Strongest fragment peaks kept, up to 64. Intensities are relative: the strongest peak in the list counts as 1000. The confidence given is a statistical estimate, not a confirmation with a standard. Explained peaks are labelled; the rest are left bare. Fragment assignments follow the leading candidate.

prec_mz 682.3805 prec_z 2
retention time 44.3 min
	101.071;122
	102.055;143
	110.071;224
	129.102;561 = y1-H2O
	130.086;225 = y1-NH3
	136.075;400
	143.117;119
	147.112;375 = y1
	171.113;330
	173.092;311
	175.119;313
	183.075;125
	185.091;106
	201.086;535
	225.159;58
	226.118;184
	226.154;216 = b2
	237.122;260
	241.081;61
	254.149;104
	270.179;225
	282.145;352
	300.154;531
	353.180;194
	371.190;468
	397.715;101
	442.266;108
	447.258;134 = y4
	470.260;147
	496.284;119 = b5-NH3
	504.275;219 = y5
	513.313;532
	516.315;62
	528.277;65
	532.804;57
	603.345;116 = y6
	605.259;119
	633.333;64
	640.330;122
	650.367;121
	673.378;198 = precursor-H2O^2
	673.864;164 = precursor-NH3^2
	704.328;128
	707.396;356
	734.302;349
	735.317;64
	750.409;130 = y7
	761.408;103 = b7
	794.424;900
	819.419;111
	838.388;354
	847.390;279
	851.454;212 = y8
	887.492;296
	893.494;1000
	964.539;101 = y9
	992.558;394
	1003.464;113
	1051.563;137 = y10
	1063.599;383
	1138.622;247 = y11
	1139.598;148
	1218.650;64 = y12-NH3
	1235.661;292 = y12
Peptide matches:
* KPSSLTFVGNSVK - almost certain, 99%
Elemental formula: C61H102N16O19
Calculated mass: 1362.7507 Da
Mass error: -3.1 ppm
Bonds covered: 10 of 12
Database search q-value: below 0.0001
Residues the ladder does not order: N10-V12
Likely co-fragmented peptide: EAVAVVSGHPQIR (2+), giving y1 175.119, b2 201.086, b3 300.154, b4 371.190, b5 470.260, y4 513.313, y5 650.367, y6 707.396, y7 794.424, y8 893.494, y9 992.558, y10 1063.599

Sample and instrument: organism=Mytilus edulis. Sample details: material: digestive gland mitochondria; extract: phosphoprotein enrichment; treatment: hypoxia-reoxygenation (10 min anoxia, 15 min reoxygenation). Digestion protease: trypsin. MS used: Q Exactive.